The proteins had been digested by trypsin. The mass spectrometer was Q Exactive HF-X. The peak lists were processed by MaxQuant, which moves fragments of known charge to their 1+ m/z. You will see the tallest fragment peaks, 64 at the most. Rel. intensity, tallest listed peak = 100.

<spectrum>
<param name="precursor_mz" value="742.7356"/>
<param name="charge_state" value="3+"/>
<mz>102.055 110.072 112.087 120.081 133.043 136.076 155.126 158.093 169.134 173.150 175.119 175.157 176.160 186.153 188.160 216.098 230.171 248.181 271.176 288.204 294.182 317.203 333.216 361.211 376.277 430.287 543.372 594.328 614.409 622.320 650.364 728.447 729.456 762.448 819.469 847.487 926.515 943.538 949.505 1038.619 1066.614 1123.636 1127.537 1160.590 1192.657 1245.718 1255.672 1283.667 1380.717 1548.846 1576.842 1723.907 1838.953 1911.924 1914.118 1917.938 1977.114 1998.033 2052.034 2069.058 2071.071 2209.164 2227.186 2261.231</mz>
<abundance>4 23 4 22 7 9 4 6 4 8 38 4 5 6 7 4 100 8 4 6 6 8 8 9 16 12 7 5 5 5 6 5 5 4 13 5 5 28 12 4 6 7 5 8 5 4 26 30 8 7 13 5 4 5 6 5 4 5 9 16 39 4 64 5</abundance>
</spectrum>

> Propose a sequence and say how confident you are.
* [TMT6plex]-MNFSK[TMT6plex]GC[Carbamidomethyl]PPVFNTLR: 99%

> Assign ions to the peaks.
175.119 y1; 288.204 y2; 650.364 y5; 943.538 y8; 1160.590 y10; 361.211 b1; 622.320 b3; 1066.614 b5; 1123.636 b6; 1283.667 b7; 1380.717 b8; 1576.842 b10; 1723.907 b11; 158.093 y1-NH3; 271.176 y2-NH3; 926.515 y8-NH3; 333.216 a1; 594.328 a3; 1038.619 a5; 1255.672 a7; 1548.846 a10; 294.182 int. PPV; 112.087 Imm-R-NH3; 120.081 Imm-F; 133.043 Imm-C(cam); 230.171 whole tag

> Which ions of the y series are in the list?
y1, y2, y5, y8 and y10.

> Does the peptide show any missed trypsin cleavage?
1 in total, after K5.

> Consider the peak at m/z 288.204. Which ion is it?
You are looking at y2 at m/z 288.204, which corresponds to the last 2 residues (LR), charge 1+.